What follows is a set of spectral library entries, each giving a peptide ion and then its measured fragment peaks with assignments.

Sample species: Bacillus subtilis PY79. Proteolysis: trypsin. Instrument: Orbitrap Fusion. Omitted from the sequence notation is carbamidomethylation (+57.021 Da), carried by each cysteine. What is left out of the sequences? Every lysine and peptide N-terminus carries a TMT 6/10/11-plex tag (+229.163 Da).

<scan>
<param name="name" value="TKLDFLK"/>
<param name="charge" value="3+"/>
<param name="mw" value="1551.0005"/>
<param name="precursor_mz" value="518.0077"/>
<peakList>
  <Peak mz="176.160" intensity="4"/>
  <Peak mz="230.171" intensity="22" assignment="whole tag"/>
  <Peak mz="248.182" intensity="10"/>
  <Peak mz="259.271" intensity="99"/>
  <Peak mz="376.277" intensity="21" assignment="y1"/>
  <Peak mz="433.299" intensity="13"/>
  <Peak mz="459.301" intensity="5"/>
  <Peak mz="475.346" intensity="5"/>
  <Peak mz="489.362" intensity="5" assignment="y2"/>
  <Peak mz="504.337" intensity="11"/>
  <Peak mz="617.422" intensity="4"/>
  <Peak mz="635.379" intensity="4"/>
  <Peak mz="636.431" intensity="16" assignment="y3"/>
  <Peak mz="648.362" intensity="4"/>
  <Peak mz="697.448" intensity="16"/>
  <Peak mz="717.384" intensity="12"/>
  <Peak mz="735.395" intensity="12"/>
  <Peak mz="751.459" intensity="5" assignment="y4"/>
  <Peak mz="758.465" intensity="4"/>
  <Peak mz="759.464" intensity="9"/>
  <Peak mz="906.540" intensity="4"/>
  <Peak mz="916.592" intensity="39" assignment="b4"/>
  <Peak mz="919.516" intensity="4"/>
  <Peak mz="1019.619" intensity="4"/>
  <Peak mz="1041.632" intensity="5"/>
  <Peak mz="1063.665" intensity="6" assignment="b5"/>
  <Peak mz="1165.723" intensity="5"/>
  <Peak mz="1176.742" intensity="5" assignment="b6"/>
  <Peak mz="1219.738" intensity="4"/>
  <Peak mz="1235.760" intensity="9"/>
  <Peak mz="1237.755" intensity="17"/>
  <Peak mz="1322.852" intensity="5"/>
  <Peak mz="1376.870" intensity="7"/>
  <Peak mz="1394.890" intensity="100"/>
  <Peak mz="1483.906" intensity="4"/>
  <Peak mz="1552.016" intensity="50" assignment="parent"/>
  <Peak mz="1598.935" intensity="15"/>
  <Peak mz="1769.035" intensity="18"/>
  <Peak mz="1812.083" intensity="13"/>
  <Peak mz="1839.078" intensity="5"/>
</peakList>
</scan>
Confidence: confident